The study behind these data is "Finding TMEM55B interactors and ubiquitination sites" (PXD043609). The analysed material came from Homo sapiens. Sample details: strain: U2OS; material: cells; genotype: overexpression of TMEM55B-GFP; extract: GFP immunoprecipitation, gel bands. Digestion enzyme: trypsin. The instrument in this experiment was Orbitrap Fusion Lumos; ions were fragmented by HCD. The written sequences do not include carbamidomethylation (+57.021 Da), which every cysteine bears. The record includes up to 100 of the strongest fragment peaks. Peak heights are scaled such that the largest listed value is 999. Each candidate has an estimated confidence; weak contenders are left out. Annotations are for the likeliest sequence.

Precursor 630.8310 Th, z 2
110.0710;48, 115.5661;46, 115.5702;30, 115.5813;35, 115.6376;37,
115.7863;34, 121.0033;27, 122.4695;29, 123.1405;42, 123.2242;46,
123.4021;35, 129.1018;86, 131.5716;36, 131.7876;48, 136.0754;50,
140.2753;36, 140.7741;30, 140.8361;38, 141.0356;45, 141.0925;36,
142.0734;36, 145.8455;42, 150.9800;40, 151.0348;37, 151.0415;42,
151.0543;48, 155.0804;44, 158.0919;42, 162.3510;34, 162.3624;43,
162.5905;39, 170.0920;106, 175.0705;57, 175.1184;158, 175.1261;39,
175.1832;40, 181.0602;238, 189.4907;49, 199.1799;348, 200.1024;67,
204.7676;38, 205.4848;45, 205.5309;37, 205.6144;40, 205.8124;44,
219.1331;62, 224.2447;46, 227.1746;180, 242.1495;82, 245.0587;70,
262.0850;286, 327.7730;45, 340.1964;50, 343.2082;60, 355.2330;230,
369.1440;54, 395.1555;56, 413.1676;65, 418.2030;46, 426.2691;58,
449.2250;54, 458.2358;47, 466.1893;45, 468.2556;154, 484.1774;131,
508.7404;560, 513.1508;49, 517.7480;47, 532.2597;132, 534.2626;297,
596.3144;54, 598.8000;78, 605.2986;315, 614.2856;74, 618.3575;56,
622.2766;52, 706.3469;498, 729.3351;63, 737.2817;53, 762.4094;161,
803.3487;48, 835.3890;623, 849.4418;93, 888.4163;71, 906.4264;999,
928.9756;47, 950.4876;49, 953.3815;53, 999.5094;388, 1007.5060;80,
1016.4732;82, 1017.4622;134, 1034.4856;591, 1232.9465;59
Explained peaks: 175.12 -> y1 +R | 534.26 -> y5 | 605.30 -> y6 +A | 706.35 -> y7 +T | 835.39 -> y8 +E | 418.20 -> y8²⁺ | 906.43 -> y9 +A | 1034.49 -> y10 +Q | 517.75 -> y10²⁺ | 227.17 -> b2 +LL | 355.23 -> b3 +Q | 426.27 -> b4 +A | 158.09 -> y1-NH3 | 888.42 -> y9-H2O | 1016.47 -> y10-H2O | 1017.46 -> y10-NH3 | 508.74 -> y10-H2O²⁺ | 199.18 -> a2 | 200.10 -> internal-QA | 242.15 -> internal-LQ
Call: LLQAETASNSAR
Assignment confidence: very strong, 99%
Not ruled out: n/a
Mods: none
Chemical formula: C51H89N17O20
Theoretical neutral mass: 1259.6470 Da
Error: +0.4 ppm
Intensity explained: 53%
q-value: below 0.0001
Taxon: Homo sapiens
Observed mass: 1259.647 Da